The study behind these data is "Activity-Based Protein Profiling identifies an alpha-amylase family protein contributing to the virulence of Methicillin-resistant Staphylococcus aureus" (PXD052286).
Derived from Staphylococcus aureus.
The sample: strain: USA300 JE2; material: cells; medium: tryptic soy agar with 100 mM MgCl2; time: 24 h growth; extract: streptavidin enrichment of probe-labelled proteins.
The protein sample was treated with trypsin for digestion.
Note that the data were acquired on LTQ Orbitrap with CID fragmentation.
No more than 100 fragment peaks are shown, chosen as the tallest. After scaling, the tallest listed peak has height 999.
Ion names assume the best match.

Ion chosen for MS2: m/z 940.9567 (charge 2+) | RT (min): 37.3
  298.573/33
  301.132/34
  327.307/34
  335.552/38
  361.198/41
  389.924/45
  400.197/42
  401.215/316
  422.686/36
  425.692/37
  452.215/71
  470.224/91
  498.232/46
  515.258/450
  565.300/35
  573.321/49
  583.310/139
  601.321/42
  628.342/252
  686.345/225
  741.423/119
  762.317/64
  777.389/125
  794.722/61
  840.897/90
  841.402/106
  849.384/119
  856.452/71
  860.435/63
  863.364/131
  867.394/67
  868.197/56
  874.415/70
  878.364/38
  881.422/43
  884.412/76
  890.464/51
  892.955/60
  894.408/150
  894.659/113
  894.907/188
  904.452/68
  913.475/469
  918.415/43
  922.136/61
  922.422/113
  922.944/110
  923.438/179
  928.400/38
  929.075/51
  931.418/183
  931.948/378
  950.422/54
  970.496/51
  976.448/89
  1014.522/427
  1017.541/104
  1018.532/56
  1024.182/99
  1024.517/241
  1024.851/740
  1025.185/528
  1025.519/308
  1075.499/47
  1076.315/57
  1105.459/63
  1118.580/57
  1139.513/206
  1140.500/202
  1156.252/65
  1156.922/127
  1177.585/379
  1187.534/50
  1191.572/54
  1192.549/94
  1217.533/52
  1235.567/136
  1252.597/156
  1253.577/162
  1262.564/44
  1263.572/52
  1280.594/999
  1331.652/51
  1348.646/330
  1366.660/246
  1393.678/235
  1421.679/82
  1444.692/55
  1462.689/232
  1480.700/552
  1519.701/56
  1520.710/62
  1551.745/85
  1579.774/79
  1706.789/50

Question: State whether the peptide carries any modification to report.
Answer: Modifications to report: none.

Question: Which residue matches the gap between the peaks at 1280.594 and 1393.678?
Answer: Subtraction gives 113.084, which matches the residue mass of leucine or isoleucine (L/I) (113.084).

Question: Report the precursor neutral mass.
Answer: Applying (m/z − 1.00728) × 2 yields 1879.899 Da.

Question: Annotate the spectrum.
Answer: 401.215 is y(3)+ +PER, 515.258 is y(4)+ +N, 628.342 is y(5)+ +L, 741.423 is y(6)+ +I, 856.452 is y(7)+ +D, 913.475 is y(8)+ +G, 1014.522 is y(9)+ +T, 1177.585 is y(10)+ +Y, 1280.594 is y(11)+ +C, 1393.678 is y(12)+ +I, 1551.745 is y(14)+ +GT, 840.897 is y(15)++ +E, 884.412 is y(16)++ +S, 601.321 is b(6)+, 867.394 is b(8)+ +CY, 1253.577 is b(12)+, 1366.660 is b(13)+ +L, 1480.700 is b(14)+ +N, 1706.789 is b(16)+ +PE, 498.232 is y(4)-NH3+, 1263.572 is y(11)-NH3+, 470.224 is b(5)-H2O+, 583.310 is b(6)-H2O+, 849.384 is b(8)-H2O+, 950.422 is b(9)-H2O+, 1235.567 is b(12)-H2O+, 1348.646 is b(13)-H2O+, 1462.689 is b(14)-H2O+, 573.321 is a(6)+, 931.948 is precursor-H2O++, 841.402 is y(15)++ isotope

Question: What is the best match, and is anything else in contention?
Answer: ISEGTICYTGDILNPER
Reliability: very high, 99%